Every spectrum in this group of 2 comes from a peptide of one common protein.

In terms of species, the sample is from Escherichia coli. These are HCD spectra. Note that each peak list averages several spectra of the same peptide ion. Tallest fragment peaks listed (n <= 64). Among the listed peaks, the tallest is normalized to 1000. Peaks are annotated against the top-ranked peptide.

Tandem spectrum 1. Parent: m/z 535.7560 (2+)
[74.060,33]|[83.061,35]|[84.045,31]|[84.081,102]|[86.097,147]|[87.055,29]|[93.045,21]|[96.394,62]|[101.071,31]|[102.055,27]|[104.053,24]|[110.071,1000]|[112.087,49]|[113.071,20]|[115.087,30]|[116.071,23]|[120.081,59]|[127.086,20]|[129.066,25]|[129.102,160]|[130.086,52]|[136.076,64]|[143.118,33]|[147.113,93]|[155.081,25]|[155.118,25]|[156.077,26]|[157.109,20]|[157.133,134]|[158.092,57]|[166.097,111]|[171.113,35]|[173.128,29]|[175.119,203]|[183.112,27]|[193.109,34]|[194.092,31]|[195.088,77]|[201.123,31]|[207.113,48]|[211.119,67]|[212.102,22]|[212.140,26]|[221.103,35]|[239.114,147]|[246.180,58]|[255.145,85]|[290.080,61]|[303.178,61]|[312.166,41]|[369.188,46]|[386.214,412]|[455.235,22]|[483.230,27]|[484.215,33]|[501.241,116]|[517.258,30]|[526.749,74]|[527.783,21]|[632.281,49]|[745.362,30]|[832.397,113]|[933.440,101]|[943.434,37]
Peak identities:
| m/z | ion |
|---|---|
| 110.071 | H immonium |
| 386.214 | y4 |
| 175.119 | y1 |
| 239.114 | b2 |
| 86.097 | L/I immonium |
| 501.241 | y5 |
| 832.397 | y8 |
| 933.440 | y9 |
| 255.145 | y2-NH3 |
| 526.749 | precursor-H2O++ |
| 211.119 | a2 |
| 158.092 | y1-NH3 |
| 112.087 | R-NH3 immonium |
| 632.281 | y6 |
| 369.188 | y4-NH3 |
| 312.166 | y3-NH3 |
| 221.103 | b2-H2O |
| 484.215 | y5-NH3 |
| 74.060 | T immonium |
| 201.123 | int. SL |
| 745.362 | y7 |
| 173.128 | int. SL-CO |
| 183.112 | int. SL-H2O |
| 155.081 | int. GP |
| 104.053 | M immonium |
| 212.102 | int. GGP |
| 157.109 | y1-H2O |
| 127.086 | int. GP-CO |
Peptide call: HTSLMN[Deamidated]GGPR (0.99)

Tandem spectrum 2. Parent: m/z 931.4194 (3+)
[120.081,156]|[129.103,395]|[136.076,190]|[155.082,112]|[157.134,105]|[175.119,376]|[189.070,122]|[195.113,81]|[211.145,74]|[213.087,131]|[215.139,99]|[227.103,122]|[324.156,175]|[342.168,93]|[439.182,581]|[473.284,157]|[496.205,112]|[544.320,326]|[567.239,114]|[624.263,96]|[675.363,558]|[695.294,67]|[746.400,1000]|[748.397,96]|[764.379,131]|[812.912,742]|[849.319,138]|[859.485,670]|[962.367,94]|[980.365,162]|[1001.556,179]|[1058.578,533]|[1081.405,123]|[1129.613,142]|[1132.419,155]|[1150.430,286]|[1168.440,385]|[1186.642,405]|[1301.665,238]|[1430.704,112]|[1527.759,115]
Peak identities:
| m/z | ion |
|---|---|
| 746.400 | y7 |
| 812.912 | y17++ |
| 859.485 | y8 |
| 439.182 | int. PPEN[Deamidated] |
| 675.363 | y6 |
| 1058.578 | y11 |
| 1186.642 | y13 |
| 1168.440 | b11 |
| 175.119 | y1 |
| 544.320 | y5 |
| 1150.430 | b11-H2O |
| 1301.665 | y14 |
| 136.076 | Y immonium |
| 1001.556 | y10 |
| 324.156 | int. PPE |
| 980.365 | b9 |
| 473.284 | y4 |
| 1129.613 | y12 |
| 849.319 | b8 |
| 764.379 | y16++ |
| 1081.405 | b10 |
| 227.103 | int. PE |
| 189.070 | b2 |
| 1527.759 | y16 |
| 567.239 | int. PPEN[Deamidated]GA |
| 1430.704 | y15 |
| 496.205 | int. PPEN[Deamidated]G |
| 195.113 | int. PP |
Peptide call: GMSSDAYHMTSPPEN[Deamidated]GAGAALAMANALR (0.99)

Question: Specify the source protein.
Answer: 3-oxoacyl-[acyl-carrier-protein] synthase 2 (fabF, P0AAI5).

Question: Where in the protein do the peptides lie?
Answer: HTSLMNGGPR (119-128), GMSSDAYHMTSPPENGAGAALAMANALR (262-289).

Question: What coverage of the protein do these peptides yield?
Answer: A total of 38 of 413 residues (9%).